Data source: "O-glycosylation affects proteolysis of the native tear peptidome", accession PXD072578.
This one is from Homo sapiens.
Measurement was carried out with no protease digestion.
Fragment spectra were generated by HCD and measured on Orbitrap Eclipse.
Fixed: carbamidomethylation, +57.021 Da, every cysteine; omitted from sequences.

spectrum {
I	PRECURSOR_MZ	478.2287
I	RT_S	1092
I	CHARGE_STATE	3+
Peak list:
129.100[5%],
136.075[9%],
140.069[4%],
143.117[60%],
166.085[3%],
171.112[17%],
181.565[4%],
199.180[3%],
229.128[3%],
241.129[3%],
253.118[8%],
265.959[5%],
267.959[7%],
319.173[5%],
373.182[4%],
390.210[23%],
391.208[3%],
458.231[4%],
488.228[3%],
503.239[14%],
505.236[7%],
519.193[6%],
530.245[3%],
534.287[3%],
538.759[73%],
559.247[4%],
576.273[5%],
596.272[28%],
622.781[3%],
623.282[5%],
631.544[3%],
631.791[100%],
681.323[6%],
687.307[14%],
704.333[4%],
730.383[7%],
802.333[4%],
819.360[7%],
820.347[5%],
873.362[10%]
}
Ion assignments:
m/z 390.210: y4
m/z 505.236: y5
m/z 253.118: y5^2
m/z 576.273: y6
m/z 704.333: y7
m/z 819.360: y8
m/z 488.228: y9^2
m/z 538.759: y10^2
m/z 596.272: y11^2
m/z 631.791: y12^2
m/z 681.323: y13^2
m/z 171.112: b2
m/z 458.231: b5
m/z 229.128: y2-NH3
m/z 373.182: y4-NH3
m/z 559.247: y6-NH3
m/z 687.307: y7-NH3
m/z 802.333: y8-NH3
m/z 530.245: y10-NH3^2
m/z 622.781: y12-H2O^2
m/z 623.282: y12-NH3^2
m/z 143.117: a2
Best candidate: AVADTRDQADGSRA
Conf.: 99%
Alternative assignments: none close
Calculated monoisotopic mass: 1431.6702 Da; Error: -4.2 ppm; Protein: Polymeric immunoglobulin receptor (PIGR, P01833); Position in protein: 610-623; Species: Homo sapiens; Neutral mass: 1431.664 Da; Stretches of unproven order: G11-A14